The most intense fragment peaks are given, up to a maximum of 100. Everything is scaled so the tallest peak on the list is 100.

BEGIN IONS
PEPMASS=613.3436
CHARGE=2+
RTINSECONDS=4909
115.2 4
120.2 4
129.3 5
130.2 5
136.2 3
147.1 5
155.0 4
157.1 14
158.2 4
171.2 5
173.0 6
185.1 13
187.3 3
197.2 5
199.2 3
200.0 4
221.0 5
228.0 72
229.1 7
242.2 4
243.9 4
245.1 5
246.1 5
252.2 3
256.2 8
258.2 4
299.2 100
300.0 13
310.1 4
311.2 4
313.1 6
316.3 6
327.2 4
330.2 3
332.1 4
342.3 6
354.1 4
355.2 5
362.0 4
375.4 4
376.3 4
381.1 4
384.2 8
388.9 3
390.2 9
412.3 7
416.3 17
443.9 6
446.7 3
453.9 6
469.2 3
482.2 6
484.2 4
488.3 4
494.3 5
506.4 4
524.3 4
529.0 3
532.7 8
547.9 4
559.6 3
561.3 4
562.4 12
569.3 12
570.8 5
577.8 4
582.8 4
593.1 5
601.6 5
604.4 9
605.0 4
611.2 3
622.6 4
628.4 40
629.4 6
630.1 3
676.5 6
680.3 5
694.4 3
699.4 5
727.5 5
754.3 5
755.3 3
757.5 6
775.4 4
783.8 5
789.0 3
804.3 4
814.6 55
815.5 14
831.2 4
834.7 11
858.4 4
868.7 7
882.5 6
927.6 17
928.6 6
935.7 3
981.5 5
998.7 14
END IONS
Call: (+43.01)-AIALGEPDGLVK [fairly confident, 85%]
Chemical formula: C54H92N14O18; Calculated monoisotopic mass: 1224.6714 Da; Precursor mass error: +1.0 ppm; Share of listed intensity explained: 47%; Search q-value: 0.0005; Observed mass: 1224.673 Da
Fragment ions:
115.2  b1
147.1  y1
228.0  b2
299.2  b3
412.3  b4
416.3  y4
469.2  b5
604.4  p-H2O++
628.4  y6
629.4  y6 iso1
757.5  y7
814.6  y8
815.5  y8 iso1
927.6  y9
928.6  y9 iso1
981.5  y10-NH3
998.7  y10

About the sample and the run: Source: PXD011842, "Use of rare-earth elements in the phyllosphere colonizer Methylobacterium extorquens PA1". Organism of origin: Methylorubrum extorquens PA1. Sample conditions: strain: PA1; material: bacterial cells. For digestion, trypsin was used. MS/MS on Orbitrap Fusion, fragmentation by HCD. MS2 resolution: low (0.5 m/z tolerance).